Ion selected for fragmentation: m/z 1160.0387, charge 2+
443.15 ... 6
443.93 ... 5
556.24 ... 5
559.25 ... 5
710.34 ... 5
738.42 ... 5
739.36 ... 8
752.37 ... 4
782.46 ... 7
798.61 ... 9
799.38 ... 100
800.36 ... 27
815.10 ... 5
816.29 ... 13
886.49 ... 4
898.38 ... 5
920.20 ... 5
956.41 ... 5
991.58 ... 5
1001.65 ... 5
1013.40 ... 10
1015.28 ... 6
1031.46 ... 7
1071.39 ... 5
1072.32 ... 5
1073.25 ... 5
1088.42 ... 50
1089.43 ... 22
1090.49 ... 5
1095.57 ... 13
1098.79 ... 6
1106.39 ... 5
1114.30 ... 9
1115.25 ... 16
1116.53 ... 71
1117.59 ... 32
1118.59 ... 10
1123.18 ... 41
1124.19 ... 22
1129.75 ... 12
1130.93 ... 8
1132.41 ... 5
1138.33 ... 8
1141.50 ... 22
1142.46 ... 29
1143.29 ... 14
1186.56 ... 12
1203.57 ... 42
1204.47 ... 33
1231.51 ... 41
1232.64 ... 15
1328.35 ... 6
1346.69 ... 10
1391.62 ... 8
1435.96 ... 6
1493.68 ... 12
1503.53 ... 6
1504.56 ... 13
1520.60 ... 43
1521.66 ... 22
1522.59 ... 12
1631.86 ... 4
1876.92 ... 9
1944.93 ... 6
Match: [+57.0215]-NRDFVHFDDTSEPPTETVR
Probability: 45%
Close rivals: NRD[+57.0215]FVHFDDTSEPPTETVR [15%]; anything else [40%]
Same sequence; the site is what is uncertain.
Neutral mass: 2318.063 Da
Identified fragments (top candidate): 799.38 [y7+], 1116.53 [y10+], 1088.42 [b8+], 1520.60 [b12+], 1203.57 [b9+], 1231.51 [y11+], 1204.47 [b9+ M+1], 1117.59 [y10+ M+1], 800.36 [y7+ M+1], 1089.43 [b8+ M+1], 1521.66 [b12+ M+1], 1232.64 [y11+ M+1], 816.29 [y14++], 1493.68 [y13+], 1186.56 [b9-NH3+], 1346.69 [y12+], 1876.92 [y16+], 1391.62 [b11+], 782.46 [y7-NH3+], 1944.93 [b16+], 443.15 [b3+], 1503.53 [b12-NH3+], 738.42 [y13-H2O++], 559.25 [y10++], 1071.39 [b8-NH3+], 956.41 [b7-NH3+]

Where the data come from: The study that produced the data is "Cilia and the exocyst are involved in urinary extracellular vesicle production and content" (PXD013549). The material is from Canis lupus familiaris. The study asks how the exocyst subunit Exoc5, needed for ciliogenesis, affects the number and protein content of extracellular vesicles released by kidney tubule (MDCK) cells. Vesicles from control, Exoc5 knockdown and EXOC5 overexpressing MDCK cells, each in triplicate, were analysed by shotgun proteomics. Recorded for this sample: strain: MDCK; material: extracellular vesicles from conditioned medium; medium: MEM with 5% exosome-depleted FBS; extract: ultracentrifugation pellet, tryptic digest. Cleaved with trypsin. Analysis was carried out on LTQ Orbitrap Elite. Fragment tolerance: 0.5 m/z.